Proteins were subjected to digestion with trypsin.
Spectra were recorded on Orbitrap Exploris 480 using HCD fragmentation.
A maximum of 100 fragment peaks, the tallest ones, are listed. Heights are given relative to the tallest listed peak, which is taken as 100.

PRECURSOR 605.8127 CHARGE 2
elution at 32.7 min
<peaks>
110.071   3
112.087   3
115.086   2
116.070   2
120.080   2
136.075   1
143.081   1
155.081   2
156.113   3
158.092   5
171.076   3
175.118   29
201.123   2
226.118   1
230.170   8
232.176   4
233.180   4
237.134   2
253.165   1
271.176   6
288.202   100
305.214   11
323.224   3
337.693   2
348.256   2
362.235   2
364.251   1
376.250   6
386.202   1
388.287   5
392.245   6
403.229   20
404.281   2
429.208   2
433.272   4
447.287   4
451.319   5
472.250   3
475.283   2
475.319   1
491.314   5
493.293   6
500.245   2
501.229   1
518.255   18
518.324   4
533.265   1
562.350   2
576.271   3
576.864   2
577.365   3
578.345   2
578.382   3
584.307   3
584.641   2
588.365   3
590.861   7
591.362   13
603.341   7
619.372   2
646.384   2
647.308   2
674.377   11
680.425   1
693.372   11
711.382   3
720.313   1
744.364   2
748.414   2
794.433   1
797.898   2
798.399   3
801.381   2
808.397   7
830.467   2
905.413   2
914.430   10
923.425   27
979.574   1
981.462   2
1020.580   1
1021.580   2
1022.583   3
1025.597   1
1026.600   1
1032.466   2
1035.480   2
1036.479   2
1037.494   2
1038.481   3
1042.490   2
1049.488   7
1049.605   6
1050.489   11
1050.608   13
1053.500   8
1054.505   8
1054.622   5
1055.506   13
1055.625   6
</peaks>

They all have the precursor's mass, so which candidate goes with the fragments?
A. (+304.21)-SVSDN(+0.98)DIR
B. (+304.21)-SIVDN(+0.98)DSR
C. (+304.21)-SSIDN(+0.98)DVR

The answer is A. Counting the matched b and y ions gives 11 for A, 2 for B and 2 for C.

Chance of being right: 99%
Fragment annotation:
y2: 288.202
y1: 175.118
b6: 923.425
y3: 403.229
y4: 518.255
cleaved tag: 305.214
b4: 693.372
b5: 808.397
b1: 392.245
y2-NH3: 271.176
b2: 491.314
y1-NH3: 158.092
imm. R-NH3: 112.087
b3: 578.345
y4-H2O: 500.245
b6-H2O: 905.413
y3-NH3: 386.202
y6: 720.313
y4-NH3: 501.229
a1: 364.251